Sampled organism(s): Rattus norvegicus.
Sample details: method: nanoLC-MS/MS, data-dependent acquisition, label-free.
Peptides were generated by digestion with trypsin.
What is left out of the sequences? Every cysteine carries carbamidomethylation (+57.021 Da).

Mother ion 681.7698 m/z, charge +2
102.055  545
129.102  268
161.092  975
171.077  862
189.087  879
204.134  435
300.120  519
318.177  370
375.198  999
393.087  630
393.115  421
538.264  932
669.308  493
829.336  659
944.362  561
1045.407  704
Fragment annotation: y2 +GK at 204.134, y3 +N at 318.177, y4 +G at 375.198, y5 +Y at 538.264, y6 +M at 669.308, y7 +C at 829.336, y8 +D at 944.362, y9 +T at 1045.407, b2 +TS at 189.087, y1-H2O at 129.102, b2-H2O at 171.077, b3-H2O at 300.120, a2 at 161.092, imm. E at 102.055
Candidates, best first: {"TSETDCMYGNGK": "99%"}
Chemical formula: C53H83N15O23S2
Monoisotopic mass: 1361.5228 Da
Intensity explained: 90%
Backbone bonds with an ion: 9 of 11
Source protein: Plasminogen (Plg, Q01177)
Location: 476-487
Observed mass: 1361.525 Da